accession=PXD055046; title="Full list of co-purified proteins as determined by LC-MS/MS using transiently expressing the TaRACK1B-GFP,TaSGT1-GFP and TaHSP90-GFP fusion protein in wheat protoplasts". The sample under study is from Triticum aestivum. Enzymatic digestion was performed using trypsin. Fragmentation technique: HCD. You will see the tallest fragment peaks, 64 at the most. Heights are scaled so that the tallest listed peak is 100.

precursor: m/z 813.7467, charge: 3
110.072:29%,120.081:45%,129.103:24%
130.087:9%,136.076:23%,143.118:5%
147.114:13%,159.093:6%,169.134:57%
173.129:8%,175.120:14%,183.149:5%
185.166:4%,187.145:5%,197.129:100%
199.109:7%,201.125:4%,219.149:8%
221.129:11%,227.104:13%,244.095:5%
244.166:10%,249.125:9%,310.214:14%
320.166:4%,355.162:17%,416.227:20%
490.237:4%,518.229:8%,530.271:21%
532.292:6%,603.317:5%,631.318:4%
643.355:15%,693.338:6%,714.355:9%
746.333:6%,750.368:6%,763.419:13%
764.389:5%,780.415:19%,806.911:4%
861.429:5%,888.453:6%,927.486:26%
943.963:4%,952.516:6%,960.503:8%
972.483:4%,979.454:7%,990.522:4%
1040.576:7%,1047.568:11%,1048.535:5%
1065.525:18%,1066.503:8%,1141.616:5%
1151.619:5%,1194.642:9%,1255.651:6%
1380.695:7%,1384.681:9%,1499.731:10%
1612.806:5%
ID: PVIPEQYLDENTIFHLNPSGR (prob. 99%)
PTMs: none; Formula: C110H167N29O34; Explained intensity: 64%; Bond coverage: 13 of 20; Measured neutral mass: 2438.218 Da; Residues the ladder does not order: P1-V2, P4-Y7, D9-E10, P18-G20
Explained peaks:
- 110.07: imm(H)
- 120.08: imm(F)
- 136.08: imm(Y)
- 169.13: a(2)
- 175.12: y(1)
- 197.13: b(2)
- 199.11: int(PE-CO)
- 227.10: int(PE)
- 244.10: int(EN)
- 310.21: b(3)
- 355.16: int(PEQ)
- 416.23: y(4)
- 518.23: int(PEQY)
- 530.27: y(5)
- 643.36: y(6)
- 750.37: y(13)++
- 780.42: y(7)
- 806.91: y(14)++
- 927.49: y(8)
- 943.96: y(16)-NH3++
- 1040.58: y(9)
- 1065.53: y(18)++
- 1141.62: y(10)
- 1255.65: y(11)
- 1499.73: y(13)
- 1612.81: y(14)